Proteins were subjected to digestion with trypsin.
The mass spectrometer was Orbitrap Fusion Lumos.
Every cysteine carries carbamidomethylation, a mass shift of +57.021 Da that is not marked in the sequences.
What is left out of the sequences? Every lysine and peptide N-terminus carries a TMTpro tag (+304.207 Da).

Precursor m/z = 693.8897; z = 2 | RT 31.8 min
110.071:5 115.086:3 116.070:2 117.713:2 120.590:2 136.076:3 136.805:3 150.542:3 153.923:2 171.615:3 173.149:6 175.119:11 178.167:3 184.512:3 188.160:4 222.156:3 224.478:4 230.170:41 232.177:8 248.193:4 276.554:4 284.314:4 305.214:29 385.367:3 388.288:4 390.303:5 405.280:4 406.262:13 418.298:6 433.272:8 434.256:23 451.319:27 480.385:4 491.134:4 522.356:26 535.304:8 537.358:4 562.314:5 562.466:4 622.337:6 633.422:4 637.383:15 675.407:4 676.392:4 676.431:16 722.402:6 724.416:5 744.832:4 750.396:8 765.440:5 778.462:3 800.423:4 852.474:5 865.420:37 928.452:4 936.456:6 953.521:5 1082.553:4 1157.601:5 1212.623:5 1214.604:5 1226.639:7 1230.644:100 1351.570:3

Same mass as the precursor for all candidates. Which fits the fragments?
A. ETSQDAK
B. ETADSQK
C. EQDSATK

A; ETSQDAK.

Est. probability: 0.98
Assigned peaks:
| m/z | ion |
|---|---|
| 865.420 | b5 |
| 305.214 | tag ion |
| 451.319 | y1 |
| 522.356 | y2 |
| 434.256 | b1 |
| 637.383 | y3 |
| 406.262 | a1 |
| 750.396 | b4 |
| 535.304 | b2 |
| 722.402 | a4 |
| 622.337 | b3 |
| 936.456 | b6 |
| 852.474 | y5 |
| 765.440 | y4 |
| 953.521 | y6 |